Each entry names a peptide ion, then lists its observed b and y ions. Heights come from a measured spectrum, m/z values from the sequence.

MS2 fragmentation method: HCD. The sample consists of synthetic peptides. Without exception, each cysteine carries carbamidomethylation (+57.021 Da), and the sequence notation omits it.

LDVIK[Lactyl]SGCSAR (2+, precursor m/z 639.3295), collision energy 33
175.119(27) y1
229.118(82) b2
246.156(6) y2
328.187(100) b3
333.188(11) y3
441.271(10) b4
550.240(10) y5

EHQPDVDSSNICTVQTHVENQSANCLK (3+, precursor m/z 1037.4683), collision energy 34
147.113(7) y1
267.109(100) b2
395.167(79) b3
420.228(10) y3
605.308(10) y5
692.340(14) y6
1063.484(21) y9
1162.552(13) y10
1358.619(29) y24^2
1400.659(18) y12
1528.717(14) y13

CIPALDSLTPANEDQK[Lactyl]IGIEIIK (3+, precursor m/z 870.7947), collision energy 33
147.113(31) y1
187.144(2) y3^2
260.197(32) y2
373.281(17) y3
493.318(3) y8^2
502.324(37) y4
615.408(9) y5
672.429(100) y6
785.513(66) y7
820.449(28) y14^2
870.973(6) y15^2
985.629(31) y8
1055.030(4) b19^2
1113.688(16) y9
1228.715(24) y10
1357.757(9) y11
1471.800(16) y12
1542.837(5) y13
1639.890(36) y14
1740.938(5) y15

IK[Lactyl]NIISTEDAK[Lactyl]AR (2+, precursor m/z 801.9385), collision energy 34
175.119(16) y1
246.156(5) y2
314.207(55) b2
428.250(75) b3
446.272(3) y3
517.309(29) y4
541.334(22) b4
588.317(2) y10^2
632.336(10) y5
654.419(2) b5
761.379(10) y6
862.427(21) y7
949.458(100) y8
1062.543(90) y9
1175.627(25) y10
1289.670(66) y11
1489.786(1) y12

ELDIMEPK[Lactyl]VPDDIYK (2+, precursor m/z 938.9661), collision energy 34
147.113(14) y1
243.134(13) b2
310.176(18) y2
358.161(62) b3
423.260(10) y3
471.245(13) b4
538.287(15) y4
573.806(5) y9^2
602.285(3) b5
653.314(3) y5
750.367(100) y6
849.435(18) y7
1049.551(7) y8
1127.565(3) b9
1146.604(56) y9
1275.647(7) y10
1406.687(4) y11

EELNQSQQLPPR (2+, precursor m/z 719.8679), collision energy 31
175.119(66) y1
259.092(19) b2
272.172(11) y2
369.224(100) y3
482.309(6) y4
486.219(9) b4
610.367(7) y5
614.278(3) b5
655.347(3) y11^2
738.426(7) y6
825.458(14) y7
829.369(2) b7
953.516(7) y8
957.427(8) b8
1067.559(8) y9
1167.564(1) b10

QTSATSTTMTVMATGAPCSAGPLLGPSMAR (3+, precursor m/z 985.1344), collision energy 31
175.119(22) y1
230.114(31) b2
246.156(3) y2
281.144(1) y5^2
377.197(14) y3
464.229(9) y4
489.230(7) b5
561.281(33) y5
576.262(6) b6
618.303(100) y6
677.310(6) b7
707.352(38) y14^2
731.387(21) y7
742.871(4) y15^2
771.382(4) y16^2
778.358(14) b8
844.471(5) y8
941.524(43) y9
998.545(56) y10
1069.582(8) y11
1088.523(6) y22^2
1109.514(6) b11
1156.614(23) y12
1311.592(4) b13
1316.645(7) y13
1413.698(73) y14
1469.661(29) b15
1484.735(5) y15
1541.756(4) y16
1642.804(6) y17